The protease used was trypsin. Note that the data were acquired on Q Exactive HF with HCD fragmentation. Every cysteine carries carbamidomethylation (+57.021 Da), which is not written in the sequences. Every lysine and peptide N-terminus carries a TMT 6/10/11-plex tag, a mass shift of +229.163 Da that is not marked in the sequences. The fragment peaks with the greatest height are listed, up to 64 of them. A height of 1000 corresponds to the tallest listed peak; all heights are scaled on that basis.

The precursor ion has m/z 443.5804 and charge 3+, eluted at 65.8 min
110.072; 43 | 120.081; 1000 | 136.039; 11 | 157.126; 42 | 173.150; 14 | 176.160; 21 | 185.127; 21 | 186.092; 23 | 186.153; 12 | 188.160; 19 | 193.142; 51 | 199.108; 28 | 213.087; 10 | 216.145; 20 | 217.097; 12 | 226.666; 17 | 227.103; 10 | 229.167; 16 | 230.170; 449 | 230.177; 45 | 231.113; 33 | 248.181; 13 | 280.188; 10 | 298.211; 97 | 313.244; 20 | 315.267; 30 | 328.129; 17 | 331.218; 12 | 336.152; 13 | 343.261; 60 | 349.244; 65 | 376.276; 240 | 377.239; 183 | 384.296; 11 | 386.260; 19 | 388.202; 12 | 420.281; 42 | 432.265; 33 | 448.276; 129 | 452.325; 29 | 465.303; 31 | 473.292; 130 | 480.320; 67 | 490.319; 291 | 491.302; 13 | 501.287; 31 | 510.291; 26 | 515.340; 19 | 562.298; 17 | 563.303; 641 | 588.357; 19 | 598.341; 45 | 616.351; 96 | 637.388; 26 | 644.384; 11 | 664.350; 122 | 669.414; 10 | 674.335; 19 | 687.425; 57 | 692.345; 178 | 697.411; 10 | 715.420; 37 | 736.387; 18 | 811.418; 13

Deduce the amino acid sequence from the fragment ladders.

The uncharged mass of the precursor at m/z 443.5804 (3+) is 1327.719 Da.

y ions, from the C-terminus, starting at water plus a proton (19.018):
y1 376.276: +357.258 = K(+229.16)
y2 490.319: +114.043 = N
y3 637.388: +147.069 = F
The last y ion falls 691.34 short of MH+, which corresponds to a gap that this step does not resolve

b series, read from the N-terminus, beginning at a proton (1.007):
b1 377.239: +376.232 = F with the terminal +229.16
b2 448.276: +71.037 = A
b3 563.303: +115.027 = D
b4 692.345: +129.042 = E
The whole peptide (MH+ - H2O) lies 618.37 above the last b ion, matching a gap that this step does not resolve

We match the spectrum to FADEFNK, calculated mass 1327.718 Da.

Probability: 0.99
What each peak is: 376.276 -> y1, 490.319 -> y2, 637.388 -> y3, 377.239 -> b1, 448.276 -> b2, 563.303 -> b3, 692.345 -> b4, 473.292 -> y2-NH3, 674.335 -> b4-H2O, 349.244 -> a1, 420.281 -> a2, 664.350 -> a4, 120.081 -> imm. F, 230.170 -> tag ion